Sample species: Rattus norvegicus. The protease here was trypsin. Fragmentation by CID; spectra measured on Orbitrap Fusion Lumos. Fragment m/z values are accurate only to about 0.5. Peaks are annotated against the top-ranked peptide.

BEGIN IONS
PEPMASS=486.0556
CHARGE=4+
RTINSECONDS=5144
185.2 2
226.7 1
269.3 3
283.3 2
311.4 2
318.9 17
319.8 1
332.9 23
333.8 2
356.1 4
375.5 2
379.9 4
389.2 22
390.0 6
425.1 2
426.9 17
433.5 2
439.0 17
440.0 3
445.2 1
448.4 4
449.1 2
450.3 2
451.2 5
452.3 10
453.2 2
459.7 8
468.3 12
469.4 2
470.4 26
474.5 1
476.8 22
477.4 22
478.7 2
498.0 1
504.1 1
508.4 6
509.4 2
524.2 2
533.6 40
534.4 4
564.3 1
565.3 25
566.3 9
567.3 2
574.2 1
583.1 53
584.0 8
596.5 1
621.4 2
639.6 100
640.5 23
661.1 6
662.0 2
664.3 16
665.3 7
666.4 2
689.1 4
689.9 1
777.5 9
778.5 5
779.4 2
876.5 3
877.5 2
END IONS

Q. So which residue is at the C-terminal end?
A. Residue: lysine (K).

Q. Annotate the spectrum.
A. {"y1 +K(tmtpro)": 451.2, "y2 +G": 508.4, "y3++ +L": 311.4, "y4++ +H": 379.9, "y5++ +H": 448.4, "y6++ +G": 476.8, "y7++ +L": 533.6, "y8++ +V": 583.1, "y9++ +I": 639.6, "y9+++": 426.9, "y10++ +V": 689.1, "y10+++": 459.7, "b1 +(tmtpro)-M(ox)": 452.3, "b2 +I": 565.3, "b3 +V": 664.3, "b3++": 332.9, "b4 +I": 777.5, "b5 +V": 876.5, "b5++": 439.0, "b9++": 661.1, "y8+++ or b4++": 389.2, "b1 isotope": 453.2, "y2 isotope": 509.4, "b2 isotope": 566.3, "b3 isotope": 665.3, "b4 isotope": 778.5}

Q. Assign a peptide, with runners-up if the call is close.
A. (tmtpro)-M(ox)IVIVLGHHLGK(tmtpro), 0.99

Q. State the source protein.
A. Hemoglobin subunit beta-2 (P11517), residues 110 to 121 (not unique: other genes encoding it, 1).